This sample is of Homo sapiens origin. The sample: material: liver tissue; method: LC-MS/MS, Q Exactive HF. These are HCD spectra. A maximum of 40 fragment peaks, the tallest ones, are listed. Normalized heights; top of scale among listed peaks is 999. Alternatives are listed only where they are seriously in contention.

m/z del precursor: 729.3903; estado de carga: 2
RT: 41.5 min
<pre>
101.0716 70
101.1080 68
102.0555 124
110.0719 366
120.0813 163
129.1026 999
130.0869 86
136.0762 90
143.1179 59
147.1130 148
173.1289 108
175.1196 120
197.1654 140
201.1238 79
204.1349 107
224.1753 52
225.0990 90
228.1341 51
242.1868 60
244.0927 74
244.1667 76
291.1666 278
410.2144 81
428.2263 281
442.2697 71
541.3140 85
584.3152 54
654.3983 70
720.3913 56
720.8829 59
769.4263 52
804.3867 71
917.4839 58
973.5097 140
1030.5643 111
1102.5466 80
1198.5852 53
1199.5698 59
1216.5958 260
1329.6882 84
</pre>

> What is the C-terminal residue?
Lysine [K].

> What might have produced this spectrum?
KINEGFDLLHSGK
ID confidence: 0.99

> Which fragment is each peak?
a(1): 101.1080
imm E: 102.0555
imm H: 110.0719
imm F: 120.0813
y(1)-H2O: 129.1026
y(1)-NH3: 130.0869
y(1): 147.1130
y(2): 204.1349
b(2)-H2O: 224.1753
internal HS: 225.0990
internal IN: 228.1341
b(2): 242.1868
internal NE: 244.0927
y(3): 291.1666
y(4)-H2O: 410.2144
y(4): 428.2263
y(5): 541.3140
b(10)++: 584.3152
y(6): 654.3983
prec-H2O++: 720.3913
prec-NH3++: 720.8829
y(7): 769.4263
b(7): 804.3867
b(8): 917.4839
y(9): 973.5097
b(9): 1030.5643
y(10): 1102.5466
y(11)-H2O: 1198.5852
y(11)-NH3: 1199.5698
y(11): 1216.5958
y(12): 1329.6882

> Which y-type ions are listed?
y1, y2, y3, y4, y5, y6, y7, y9, y10, y11 and y12.